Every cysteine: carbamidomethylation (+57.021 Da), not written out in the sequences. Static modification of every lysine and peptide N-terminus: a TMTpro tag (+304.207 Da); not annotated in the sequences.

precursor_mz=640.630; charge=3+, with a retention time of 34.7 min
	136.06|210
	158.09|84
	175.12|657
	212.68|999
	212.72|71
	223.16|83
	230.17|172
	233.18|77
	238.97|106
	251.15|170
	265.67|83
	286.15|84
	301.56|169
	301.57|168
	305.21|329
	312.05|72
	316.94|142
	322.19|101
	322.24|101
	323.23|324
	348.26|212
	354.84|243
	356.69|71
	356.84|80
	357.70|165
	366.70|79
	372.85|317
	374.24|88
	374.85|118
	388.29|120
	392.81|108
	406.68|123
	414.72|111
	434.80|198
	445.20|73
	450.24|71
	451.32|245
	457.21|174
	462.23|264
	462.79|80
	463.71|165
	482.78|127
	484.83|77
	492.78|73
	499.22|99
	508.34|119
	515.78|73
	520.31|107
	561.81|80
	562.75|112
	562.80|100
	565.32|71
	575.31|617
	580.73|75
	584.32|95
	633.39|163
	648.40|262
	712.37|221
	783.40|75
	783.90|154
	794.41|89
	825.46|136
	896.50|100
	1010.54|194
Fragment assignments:
  175.12 y1
  462.23 y4
  575.31 y5
  712.37 y6
  356.69 y6(2+)
  825.46 y7
  896.50 y8
  1010.54 y9
  158.09 y1-17
  286.15 y2-18
  445.20 y4-17
  265.67 b2-98(2+)
  406.68 b4-98(2+)
  463.71 b5-98(2+)
  499.22 b6-98(2+)
  322.19 internal-ALH
  305.21 whole tag
Best hit: S[+79.9663]RS[+79.9663]DNALHLASER [99%]
Modified residues: phosphorylation on S1 and phosphorylation on S3
Elemental formula: C66[13C]7H125N23[15N]2O31P2
Calculated monoisotopic mass: 1918.8624 Da
Matched intensity: 32%
Bond coverage: 7 of 12
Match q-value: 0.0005
From protein: Prickle-like protein 2 (Prickle2, Q80Y24)

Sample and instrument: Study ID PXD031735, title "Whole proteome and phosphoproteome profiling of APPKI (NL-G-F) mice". The sample under study is from Mus musculus. Sample details: material: brain. Cleaved with trypsin. The peptide ions were fragmented by HCD; the mass spectrometer was Q Exactive HF.